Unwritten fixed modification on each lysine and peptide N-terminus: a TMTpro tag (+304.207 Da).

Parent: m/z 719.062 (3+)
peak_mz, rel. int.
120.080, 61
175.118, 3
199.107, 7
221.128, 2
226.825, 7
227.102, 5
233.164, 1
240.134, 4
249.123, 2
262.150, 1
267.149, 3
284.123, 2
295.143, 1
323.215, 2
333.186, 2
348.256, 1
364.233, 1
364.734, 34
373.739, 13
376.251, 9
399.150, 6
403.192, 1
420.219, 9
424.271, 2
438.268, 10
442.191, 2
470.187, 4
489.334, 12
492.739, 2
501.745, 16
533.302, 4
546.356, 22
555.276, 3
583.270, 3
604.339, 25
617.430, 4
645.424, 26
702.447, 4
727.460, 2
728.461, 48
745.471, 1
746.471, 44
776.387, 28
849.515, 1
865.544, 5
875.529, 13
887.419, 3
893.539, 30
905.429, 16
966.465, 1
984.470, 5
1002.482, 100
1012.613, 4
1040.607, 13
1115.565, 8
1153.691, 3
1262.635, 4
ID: ALGVTFFLPEGDAISASR
Conf.: 99%
Modifications: only the fixed ones; Molecular formula: C92[13C]7H156N22[15N]2O29; Backbone bonds with an ion: 16 of 17; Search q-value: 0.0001; Residues the ladder does not order: G11-D12
Fragment assignments: 120.080 is imm F, 175.118 is y1+, 199.107 is internal-PE-CO, 221.128 is internal-TF-CO, 227.102 is internal-PE, 249.123 is internal-TF, 262.150 is y2+, 267.149 is internal-FF-CO, 284.123 is internal-PEG, 295.143 is internal-FF, 333.186 is y3+, 348.256 is a1+, 376.251 is b1+, 399.150 is internal-PEGD, 403.192 is y4-NH3+, 420.219 is y4+, 470.187 is internal-PEGDA, 489.334 is b2+, 492.739 is y10-H2O++, 501.745 is y10++, 533.302 is y5+, 546.356 is b3+, 583.270 is internal-PEGDAI, 604.339 is y6+, 617.430 is a4+, 645.424 is b4+, 728.461 is b5-H2O+, 746.471 is b5+, 776.387 is y8+, 865.544 is a6+, 875.529 is b6-H2O+, 887.419 is y9-H2O+, 893.539 is b6+, 905.429 is y9+, 984.470 is y10-H2O+, 1002.482 is y10+, 1012.613 is a7+, 1040.607 is b7+, 1115.565 is y11+, 1153.691 is b8+, 1262.635 is y12+

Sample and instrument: Proteins were cut into peptides with trypsin. MS used: Orbitrap Fusion Lumos.